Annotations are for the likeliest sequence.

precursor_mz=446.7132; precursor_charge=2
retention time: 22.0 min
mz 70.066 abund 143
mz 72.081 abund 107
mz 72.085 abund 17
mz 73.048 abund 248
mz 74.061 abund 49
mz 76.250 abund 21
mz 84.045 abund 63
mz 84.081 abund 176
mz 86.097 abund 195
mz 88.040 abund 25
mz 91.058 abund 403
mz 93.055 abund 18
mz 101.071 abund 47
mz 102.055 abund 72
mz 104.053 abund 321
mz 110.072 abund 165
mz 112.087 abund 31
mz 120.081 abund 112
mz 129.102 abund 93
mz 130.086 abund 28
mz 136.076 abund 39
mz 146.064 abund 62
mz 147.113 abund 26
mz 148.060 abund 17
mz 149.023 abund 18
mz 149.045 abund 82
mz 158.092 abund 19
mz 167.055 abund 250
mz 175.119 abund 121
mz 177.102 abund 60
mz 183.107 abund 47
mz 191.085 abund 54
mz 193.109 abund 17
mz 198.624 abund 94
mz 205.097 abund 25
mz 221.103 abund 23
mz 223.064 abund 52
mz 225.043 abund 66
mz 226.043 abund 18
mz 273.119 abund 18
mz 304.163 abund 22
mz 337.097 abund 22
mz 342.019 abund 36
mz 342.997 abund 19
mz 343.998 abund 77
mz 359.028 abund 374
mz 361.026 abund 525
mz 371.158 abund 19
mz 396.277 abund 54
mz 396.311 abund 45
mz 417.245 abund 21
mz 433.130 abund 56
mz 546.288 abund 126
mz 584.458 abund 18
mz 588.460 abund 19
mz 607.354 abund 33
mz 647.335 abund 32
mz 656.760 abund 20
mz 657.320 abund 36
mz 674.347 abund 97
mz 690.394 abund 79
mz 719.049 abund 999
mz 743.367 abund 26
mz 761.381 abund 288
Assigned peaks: E-H2O immonium = 84.045, L/I immonium = 86.097, Q immonium = 101.071, E immonium = 102.055, M immonium = 104.053, R-NH3 immonium = 112.087, y1 = 148.060, a2 = 191.085, y3 = 417.245, y4 = 546.288, y5-NH3 = 657.320, y5 = 674.347, y6-H2O = 743.367, y6 = 761.381
Best match: MSQERLE, 98%
Molecular formula: C35H61N11O14S
Theoretical neutral mass: 891.4120 Da
Error: -0.2 ppm
Matched intensity: 21%
Cleavages seen: 5 of 6
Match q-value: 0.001
Observed mass: 891.412 Da
Residues whose order the peaks leave open: R5-L6

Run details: This one is from Schistosoma mansoni. Sample details: material: esophageal fragment; time: adult, 45 days after mouse infection. Proteins were proteolysed with trypsin.